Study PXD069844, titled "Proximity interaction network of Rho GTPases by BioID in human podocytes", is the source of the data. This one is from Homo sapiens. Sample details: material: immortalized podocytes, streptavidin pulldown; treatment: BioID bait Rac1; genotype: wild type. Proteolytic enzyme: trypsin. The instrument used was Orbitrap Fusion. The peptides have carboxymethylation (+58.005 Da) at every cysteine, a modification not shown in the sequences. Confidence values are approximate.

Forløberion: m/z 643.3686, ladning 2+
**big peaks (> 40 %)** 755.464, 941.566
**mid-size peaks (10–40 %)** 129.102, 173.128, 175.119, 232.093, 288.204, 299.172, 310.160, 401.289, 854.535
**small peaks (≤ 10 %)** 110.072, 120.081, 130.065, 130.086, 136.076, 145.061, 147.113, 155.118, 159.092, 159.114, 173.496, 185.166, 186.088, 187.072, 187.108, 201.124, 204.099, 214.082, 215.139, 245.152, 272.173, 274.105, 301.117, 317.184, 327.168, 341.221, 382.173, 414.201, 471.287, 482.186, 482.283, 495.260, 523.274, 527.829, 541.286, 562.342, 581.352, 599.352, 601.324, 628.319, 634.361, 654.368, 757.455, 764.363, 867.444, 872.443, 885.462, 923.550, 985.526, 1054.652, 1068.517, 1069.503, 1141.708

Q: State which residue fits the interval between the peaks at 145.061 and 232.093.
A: Measured gap 87.032 versus residue mass 87.032: a match to serine (S).

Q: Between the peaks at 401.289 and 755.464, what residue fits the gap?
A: gap=354.175; residue=lysine (K) with biotinylation; residue mass=354.173

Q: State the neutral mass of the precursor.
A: Take the m/z, subtract 1.00728, multiply what remains by 2, and you get 1284.723 Da.

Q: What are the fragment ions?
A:
b2	145.061
int(SV-CO)	159.114
int(SI-CO)	173.128
y1	175.119
int(SV)	187.108
int(SI)	201.124
a3	204.099
b3-H2O	214.082
b3	232.093
y2	288.204
b4-H2O	327.168
y3	401.289
b5-H2O	414.201
y6^2	471.287
int(SVK[Biotin]-H2O)	523.274
y7^2	527.829
int(SVK[Biotin])	541.286
y8-H2O^2	562.342
int(K[Biotin]II)	581.352
p-H2O^2	634.361
int(ISVK[Biotin])	654.368
y4	755.464
y5	854.535
b7-H2O	867.444
b7	885.462
y6-H2O	923.550
y6	941.566
y7	1054.652

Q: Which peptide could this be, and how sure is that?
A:
  SGSISVK[Biotin]IIR: 0.90

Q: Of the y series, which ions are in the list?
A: y1, y2, y3, y4, y5, y6 and y7.